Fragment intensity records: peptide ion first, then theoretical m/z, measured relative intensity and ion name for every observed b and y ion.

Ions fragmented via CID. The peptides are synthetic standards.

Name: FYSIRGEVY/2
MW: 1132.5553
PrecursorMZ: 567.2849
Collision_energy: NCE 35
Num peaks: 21
182.081 20 y1
281.150 20 y2
311.139 28 b2
312.161 4 y5(2+)
362.692 1 b6(2+)
368.703 2 y6(2+)
398.171 6 b3
410.192 1 y3
412.219 3 y7(2+)
427.214 5 b7(2+)
467.214 16 y4
476.748 36 b8(2+)
493.751 7 y8(2+)
623.315 10 y5
667.356 13 b5
724.378 2 b6
736.399 10 y6
823.431 100 y7
853.420 32 b7
952.489 56 b8
986.494 4 y8

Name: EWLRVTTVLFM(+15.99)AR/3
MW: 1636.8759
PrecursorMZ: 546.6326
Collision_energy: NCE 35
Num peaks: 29
175.119 3 y1
246.156 7 y2
270.634 10 y4(2+)
316.129 2 b2
327.176 21 y5(2+)
342.695 1 b5(2+)
376.710 11 y6(2+)
393.191 20 y3
427.234 8 y7(2+)
429.213 2 b3
443.743 6 b7(2+)
477.758 6 y8(2+)
493.277 25 b8(2+)
527.292 4 y9(2+)
540.260 100 y4
585.314 2 b4
605.342 6 y10(2+)
623.353 4 b10(2+)
653.344 58 y5
661.884 9 y11(2+)
684.383 2 b5
696.871 6 b11(2+)
732.389 2 b12(2+)
752.412 12 y6
785.430 2 b6
853.460 10 y7
886.478 2 b7
985.547 7 b8
1098.631 1 b9

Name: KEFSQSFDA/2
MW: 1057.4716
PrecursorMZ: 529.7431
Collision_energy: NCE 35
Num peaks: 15
205.082 19 y2
258.145 2 b2
352.150 5 y3
405.213 19 b3
427.706 2 b7(2+)
439.182 20 y4
485.219 100 b8(2+)
492.245 7 b4
567.241 3 y5
620.304 26 b5
654.273 11 y6
707.336 12 b6
801.341 4 y7
854.404 34 b7
969.431 9 b8